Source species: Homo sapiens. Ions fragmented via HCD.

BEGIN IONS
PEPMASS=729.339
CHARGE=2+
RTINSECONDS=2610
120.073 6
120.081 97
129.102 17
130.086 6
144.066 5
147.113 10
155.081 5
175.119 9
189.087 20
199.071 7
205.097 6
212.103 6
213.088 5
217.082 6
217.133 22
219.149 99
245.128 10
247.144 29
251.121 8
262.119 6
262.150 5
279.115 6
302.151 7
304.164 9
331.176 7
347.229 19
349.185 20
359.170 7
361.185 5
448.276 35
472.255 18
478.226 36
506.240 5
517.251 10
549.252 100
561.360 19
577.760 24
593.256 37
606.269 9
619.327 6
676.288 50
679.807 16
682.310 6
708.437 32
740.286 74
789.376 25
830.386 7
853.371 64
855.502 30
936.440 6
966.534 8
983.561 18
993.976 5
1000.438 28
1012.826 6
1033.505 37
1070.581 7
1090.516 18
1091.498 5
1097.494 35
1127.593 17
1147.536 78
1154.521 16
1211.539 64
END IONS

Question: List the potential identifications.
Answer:
- VFGGPFLM(+15.99)DESSR - 99%

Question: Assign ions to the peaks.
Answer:
549.252: y9++
219.149: a2
120.081: imm F
1147.536: y11-CH4SO
740.286: y6
853.371: y7
1211.539: y11
676.288: y6-CH4SO
593.256: y5
478.226: y4
1097.494: y9
247.144: b2
1000.438: y8
789.376: y7-CH4SO
577.760: y10++
189.087: internal ES-CO
349.185: y3
1090.516: y10-CH4SO
679.807: y12++
1154.521: y10
245.128: y2-NH3
517.251: y9-CH4SO++
304.164: b3
606.269: y11++
175.119: y1
199.071: internal ES-H2O
331.176: y3-H2O
302.151: internal GPF
359.170: internal FGGP
936.440: y8-CH4SO
262.119: internal FGG
212.103: internal GGP
205.097: internal FG
217.082: internal ES
1091.498: b10-H2O
361.185: b4
262.150: y2
155.081: internal GP

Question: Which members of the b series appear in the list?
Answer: b2, b3 and b4.

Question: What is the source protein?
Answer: Carboxylesterase 3 (CES3, Q6UWW8), residues 467 to 479.

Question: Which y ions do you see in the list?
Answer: y1, y2, y3, y4, y5, y6, y7, y8, y9, y10, y11 and y12.

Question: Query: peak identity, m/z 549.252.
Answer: m/z 549.252 = y9++; the last 9 residues (PFLMDESSR), charge 2+.